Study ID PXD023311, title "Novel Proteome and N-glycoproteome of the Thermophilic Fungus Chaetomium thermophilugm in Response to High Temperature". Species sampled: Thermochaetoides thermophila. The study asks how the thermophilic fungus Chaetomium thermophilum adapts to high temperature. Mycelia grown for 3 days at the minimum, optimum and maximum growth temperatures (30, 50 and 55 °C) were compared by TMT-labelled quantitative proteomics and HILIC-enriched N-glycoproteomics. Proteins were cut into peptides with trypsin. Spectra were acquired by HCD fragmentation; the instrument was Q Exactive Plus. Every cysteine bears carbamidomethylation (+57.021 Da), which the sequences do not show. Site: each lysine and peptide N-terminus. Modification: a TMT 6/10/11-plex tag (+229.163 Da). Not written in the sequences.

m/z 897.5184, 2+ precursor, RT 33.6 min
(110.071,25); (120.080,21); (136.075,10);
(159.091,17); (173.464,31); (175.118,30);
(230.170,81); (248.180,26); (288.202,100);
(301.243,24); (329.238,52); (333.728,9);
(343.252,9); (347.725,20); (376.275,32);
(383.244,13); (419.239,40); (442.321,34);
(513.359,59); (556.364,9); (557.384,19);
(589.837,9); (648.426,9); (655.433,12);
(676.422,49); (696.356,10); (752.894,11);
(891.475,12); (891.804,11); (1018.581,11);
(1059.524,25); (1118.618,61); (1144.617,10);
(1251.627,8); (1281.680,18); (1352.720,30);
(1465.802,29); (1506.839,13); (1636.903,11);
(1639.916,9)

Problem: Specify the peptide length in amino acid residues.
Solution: It contains 14 residues.

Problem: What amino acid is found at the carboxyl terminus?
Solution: Residue: arginine (R).

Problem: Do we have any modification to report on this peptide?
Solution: None.

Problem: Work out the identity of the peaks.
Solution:
* 120.080 = immonium F
* 136.075 = immonium Y
* 175.118 = y1
* 230.170 = cleaved tag
* 288.202 = y2
* 301.243 = a1
* 329.238 = b1
* 442.321 = b2
* 513.359 = b3
* 648.426 = a4
* 676.422 = b4
* 1018.581 = b8
* 1118.618 = y10
* 1281.680 = y11
* 1352.720 = y12
* 1465.802 = y13
* 1506.839 = b12

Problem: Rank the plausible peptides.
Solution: VIAYPSSALFIDLR - 99%

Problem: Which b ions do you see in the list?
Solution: b1, b2, b3, b4, b8 and b12.